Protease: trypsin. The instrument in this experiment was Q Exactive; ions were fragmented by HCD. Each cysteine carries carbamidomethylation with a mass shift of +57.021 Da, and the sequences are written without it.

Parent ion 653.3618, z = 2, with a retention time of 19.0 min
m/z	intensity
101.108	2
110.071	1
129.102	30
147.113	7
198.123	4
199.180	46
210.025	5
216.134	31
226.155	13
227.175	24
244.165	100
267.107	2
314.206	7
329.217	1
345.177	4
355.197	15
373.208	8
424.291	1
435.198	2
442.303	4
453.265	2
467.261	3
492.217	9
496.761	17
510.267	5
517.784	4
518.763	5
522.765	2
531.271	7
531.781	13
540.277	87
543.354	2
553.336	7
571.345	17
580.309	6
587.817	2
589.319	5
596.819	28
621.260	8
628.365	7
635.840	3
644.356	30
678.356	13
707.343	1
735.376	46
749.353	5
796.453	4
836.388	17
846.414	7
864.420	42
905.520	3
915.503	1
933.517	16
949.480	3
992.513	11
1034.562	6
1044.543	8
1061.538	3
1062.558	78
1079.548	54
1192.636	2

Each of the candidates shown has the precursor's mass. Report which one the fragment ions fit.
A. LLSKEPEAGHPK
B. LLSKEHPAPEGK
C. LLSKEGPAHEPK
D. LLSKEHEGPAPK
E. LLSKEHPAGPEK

C, sequence LLSKEGPAHEPK.

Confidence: almost certain
Peak assignments: 101.108 (imm K), 110.071 (imm H), 129.102 (y1-H2O), 147.113 (y1), 198.123 (int. SK-H2O), 199.180 (a2), 216.134 (int. SK), 226.155 (y2-H2O), 227.175 (b2), 244.165 (y2), 267.107 (int. HE), 314.206 (b3), 329.217 (int. LSK), 345.177 (int. SKE), 355.197 (y3-H2O), 373.208 (y3), 424.291 (b4-H2O), 435.198 (int. PAHE), 442.303 (b4), 467.261 (b9²⁺), 496.761 (y9²⁺), 510.267 (y4), 531.271 (y10-H2O²⁺), 531.781 (b10²⁺), 540.277 (y10²⁺), 543.354 (a5), 553.336 (b5-H2O), 571.345 (b5), 580.309 (b11²⁺), 587.817 (y11-H2O²⁺), 596.819 (y11²⁺), 628.365 (b6), 644.356 (p-H2O²⁺), 678.356 (y6), 735.376 (y7), 796.453 (b8), 846.414 (y8-H2O), 864.420 (y8), 905.520 (a9), 915.503 (b9-H2O), 933.517 (b9), 992.513 (y9), 1034.562 (a10), 1044.543 (b10-H2O), 1061.538 (y10-H2O), 1062.558 (b10), 1079.548 (y10), 1192.636 (y11)